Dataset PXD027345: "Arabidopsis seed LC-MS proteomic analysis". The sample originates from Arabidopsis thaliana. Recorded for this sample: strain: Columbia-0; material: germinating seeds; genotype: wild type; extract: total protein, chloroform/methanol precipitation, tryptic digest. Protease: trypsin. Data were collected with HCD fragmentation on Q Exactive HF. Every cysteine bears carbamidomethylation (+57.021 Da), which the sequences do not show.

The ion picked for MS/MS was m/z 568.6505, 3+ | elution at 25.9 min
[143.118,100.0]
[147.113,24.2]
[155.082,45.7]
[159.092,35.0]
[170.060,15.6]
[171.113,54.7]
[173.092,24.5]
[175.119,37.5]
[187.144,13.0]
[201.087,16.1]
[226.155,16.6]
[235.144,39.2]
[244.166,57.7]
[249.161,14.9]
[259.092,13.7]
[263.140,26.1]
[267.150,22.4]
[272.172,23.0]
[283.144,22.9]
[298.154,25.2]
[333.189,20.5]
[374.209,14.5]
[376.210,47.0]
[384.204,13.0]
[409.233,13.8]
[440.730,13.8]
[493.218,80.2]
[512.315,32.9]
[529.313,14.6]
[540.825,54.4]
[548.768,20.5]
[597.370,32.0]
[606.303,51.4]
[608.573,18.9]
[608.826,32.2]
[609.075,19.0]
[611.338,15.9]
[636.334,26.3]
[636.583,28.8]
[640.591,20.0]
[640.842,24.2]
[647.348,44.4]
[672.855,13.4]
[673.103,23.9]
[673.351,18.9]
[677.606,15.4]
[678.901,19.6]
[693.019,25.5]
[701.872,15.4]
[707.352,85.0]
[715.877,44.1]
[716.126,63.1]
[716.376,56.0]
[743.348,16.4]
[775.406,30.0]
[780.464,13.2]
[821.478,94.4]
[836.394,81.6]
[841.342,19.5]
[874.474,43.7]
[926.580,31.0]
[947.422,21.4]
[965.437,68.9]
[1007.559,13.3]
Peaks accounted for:
* 244.17 = y2
* 540.83 = y10 2+
* 512.32 = y9 2+
* 597.37 = y11 2+
* 926.58 = y8
* 173.09 = a2
* 147.11 = y1
* 678.90 = y12 2+
* 226.16 = y2-H2O
* 201.09 = b2
Candidates, best first:
- EAFYLGPPTKDKLPK (99%)
Mods: none
Error: +0.2 ppm
Share of listed intensity explained: 15%
Measured neutral mass: 1702.930 Da
Order not fixed by the main ion series: E1-A2, P8-L13